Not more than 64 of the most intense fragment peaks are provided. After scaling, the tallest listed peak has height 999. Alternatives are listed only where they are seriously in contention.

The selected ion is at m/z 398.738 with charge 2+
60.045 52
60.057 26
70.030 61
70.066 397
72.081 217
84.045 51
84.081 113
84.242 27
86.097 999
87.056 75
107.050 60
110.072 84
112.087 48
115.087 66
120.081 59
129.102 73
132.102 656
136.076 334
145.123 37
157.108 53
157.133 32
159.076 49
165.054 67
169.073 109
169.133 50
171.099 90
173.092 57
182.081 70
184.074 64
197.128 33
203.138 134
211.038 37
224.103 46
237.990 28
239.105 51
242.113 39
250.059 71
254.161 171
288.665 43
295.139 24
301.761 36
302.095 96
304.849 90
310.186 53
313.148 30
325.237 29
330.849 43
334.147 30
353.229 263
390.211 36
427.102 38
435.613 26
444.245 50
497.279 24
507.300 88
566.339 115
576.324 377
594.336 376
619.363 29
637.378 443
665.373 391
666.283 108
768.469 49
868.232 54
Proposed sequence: RPVPGSAL, fairly high
Mods: none; Explained intensity: 67%; Bonds covered: 5 of 7; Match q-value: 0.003; Source protein: eEF1A lysine and N-terminal methyltransferase (METTL13, Q8N6R0); Residues: 213-220; Taxon: Homo sapiens; Neutral mass: 795.461 Da; Order not shown by the fragments: R1-P2, P4-G5
Peak labels: {"y1": 132.10, "y2": 203.14, "y5": 444.25, "b2": 254.16, "b3": 353.23, "b5": 507.30, "b6": 594.34, "b7": 665.37, "b6-H2O": 576.32, "b6-H2O(2+)": 288.67, "a3": 325.24, "a6": 566.34, "a7": 637.38, "SA internal": 159.08, "PV-CO internal": 169.13, "PV internal": 197.13, "PGS-H2O internal": 224.10, "PGS internal": 242.11, "PGSA internal": 313.15, "imm(S)": 60.05, "imm(P)": 70.07, "imm(V)": 72.08, "imm(L/I)": 86.10, "imm(R-NH3)": 112.09}

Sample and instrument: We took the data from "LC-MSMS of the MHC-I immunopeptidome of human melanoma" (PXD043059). Organism of origin: Homo sapiens. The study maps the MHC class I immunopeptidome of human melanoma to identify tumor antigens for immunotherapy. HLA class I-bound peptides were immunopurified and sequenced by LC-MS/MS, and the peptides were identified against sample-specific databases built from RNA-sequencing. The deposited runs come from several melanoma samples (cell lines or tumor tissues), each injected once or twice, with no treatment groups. Protease: none. Instrument | orbitrap.